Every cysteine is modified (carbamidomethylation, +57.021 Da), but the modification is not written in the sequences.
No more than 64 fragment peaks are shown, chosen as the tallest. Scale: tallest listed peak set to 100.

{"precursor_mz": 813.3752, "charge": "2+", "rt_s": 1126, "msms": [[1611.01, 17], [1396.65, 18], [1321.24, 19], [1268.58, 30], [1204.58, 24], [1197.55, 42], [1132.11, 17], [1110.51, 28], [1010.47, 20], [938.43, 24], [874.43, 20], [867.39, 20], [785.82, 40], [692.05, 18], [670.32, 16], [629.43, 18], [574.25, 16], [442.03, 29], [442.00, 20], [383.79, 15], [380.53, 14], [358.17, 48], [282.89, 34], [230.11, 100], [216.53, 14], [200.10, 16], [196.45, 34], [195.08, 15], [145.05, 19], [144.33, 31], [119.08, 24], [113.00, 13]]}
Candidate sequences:
- TQQASTAADQSATM[+15.9949]AK (high, 90%)
Mods: oxidation on M14 | Elemental formula: C63H108N20O28S | Theoretical neutral mass: 1624.7363 Da | Mass error: -0.3 ppm | Explained intensity: 47% | Protein: Bridge-like lipid transfer protein family member 3B (BLTP3B, A0A671VSM0) | Residues: 292-307 | Organism: Sparus aurata | Order taken from the database: T1-Q2, T6-A7, D9-K16
Marked peaks: internal QA 200.10, b2 230.11, b3 358.17, b7-H2O 670.32, y8 867.39, y9-CH4SO 874.43, y9 938.43, y11 1110.51, y12 1197.55, y13-CH4SO 1204.58, y13 1268.58, y14 1396.65

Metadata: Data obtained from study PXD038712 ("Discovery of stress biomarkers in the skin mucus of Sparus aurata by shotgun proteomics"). Sample organism: Sparus aurata. Proteolysis was carried out with trypsin. Source instrument: Q Exactive.